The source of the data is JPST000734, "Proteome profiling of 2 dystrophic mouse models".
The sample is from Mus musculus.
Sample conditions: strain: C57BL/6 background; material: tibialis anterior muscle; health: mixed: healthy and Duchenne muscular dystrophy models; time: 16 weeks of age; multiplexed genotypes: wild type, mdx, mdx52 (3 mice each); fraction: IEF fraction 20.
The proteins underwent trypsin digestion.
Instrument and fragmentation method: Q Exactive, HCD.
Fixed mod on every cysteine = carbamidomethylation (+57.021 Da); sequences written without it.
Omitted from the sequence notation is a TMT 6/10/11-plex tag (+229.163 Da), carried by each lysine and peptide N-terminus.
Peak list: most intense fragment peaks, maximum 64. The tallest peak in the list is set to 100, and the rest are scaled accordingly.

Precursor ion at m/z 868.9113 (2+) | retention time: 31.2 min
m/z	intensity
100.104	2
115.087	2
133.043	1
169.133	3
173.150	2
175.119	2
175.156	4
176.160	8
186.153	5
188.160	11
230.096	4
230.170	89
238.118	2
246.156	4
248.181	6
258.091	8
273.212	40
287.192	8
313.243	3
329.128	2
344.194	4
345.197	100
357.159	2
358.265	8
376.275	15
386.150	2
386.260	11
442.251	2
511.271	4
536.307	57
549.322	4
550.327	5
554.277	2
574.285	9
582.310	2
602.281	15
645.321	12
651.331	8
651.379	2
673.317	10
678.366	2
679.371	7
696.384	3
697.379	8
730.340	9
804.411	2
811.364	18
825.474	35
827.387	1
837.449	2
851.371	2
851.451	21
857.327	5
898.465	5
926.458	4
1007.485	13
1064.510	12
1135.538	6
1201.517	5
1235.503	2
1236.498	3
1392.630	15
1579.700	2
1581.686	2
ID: DPCAGPVCDCK 99%
Mods: only the fixed ones
Formula: C65[13C]8H119N17[15N]2O23S3
Theoretical neutral mass: 1735.8097 Da
Intensity explained: 65%
Bonds covered: 10 of 10
From protein: Voltage-dependent calcium channel subunit alpha-2/delta-1 (Cacna2d1, O08532)
Location: 832-842
Species: Mus musculus
Neutral mass: 1735.808 Da
Order taken from the database: none
Annotated peaks: b1 = 345.20, tag ion = 230.17, y2 = 536.31, y4 = 811.36, y1 = 376.28, b3 = 602.28, y10 = 1392.63, y6 = 1007.49, a4 = 645.32, y7 = 1064.51, b4 = 673.32, a3 = 574.29, b5 = 730.34, internal PC = 258.09, y1-H2O = 358.27, y3 = 651.33, y8 = 1135.54, a7 = 898.47, b9 = 1201.52, internal PC-CO = 230.10, b7 = 926.46, internal PCAG = 386.15, internal PCA = 329.13, b2 = 442.25, internal PVC = 357.16, b6 = 827.39, imm C(cam) = 133.04